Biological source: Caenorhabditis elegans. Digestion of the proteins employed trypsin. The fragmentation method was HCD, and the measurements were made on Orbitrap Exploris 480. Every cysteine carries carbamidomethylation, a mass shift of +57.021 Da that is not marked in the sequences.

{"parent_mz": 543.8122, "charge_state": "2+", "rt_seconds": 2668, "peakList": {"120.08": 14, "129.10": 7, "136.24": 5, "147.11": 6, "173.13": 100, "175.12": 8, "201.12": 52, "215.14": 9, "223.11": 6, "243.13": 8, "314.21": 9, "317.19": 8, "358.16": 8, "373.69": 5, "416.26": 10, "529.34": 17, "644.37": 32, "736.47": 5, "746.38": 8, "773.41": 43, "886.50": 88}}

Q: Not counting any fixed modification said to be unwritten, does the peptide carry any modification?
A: Modifications to report: none.

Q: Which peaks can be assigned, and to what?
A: {"y_1": 175.12, "y_3": 317.19, "y_4": 416.26, "y_5": 529.34, "y_6": 644.37, "y_7": 773.41, "y_8": 886.50, "b_2": 201.12, "b_3": 314.21, "a_2": 173.13, "internal LE-CO": 215.14, "internal LE": 243.13, "internal LED": 358.16}

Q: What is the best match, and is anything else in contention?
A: TVLEDLVAAR, probability 99%

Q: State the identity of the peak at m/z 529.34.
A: m/z 529.34 is identified as y_5, representing the last 5 residues (LVAAR), charge 1+.

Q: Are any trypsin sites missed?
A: No, none.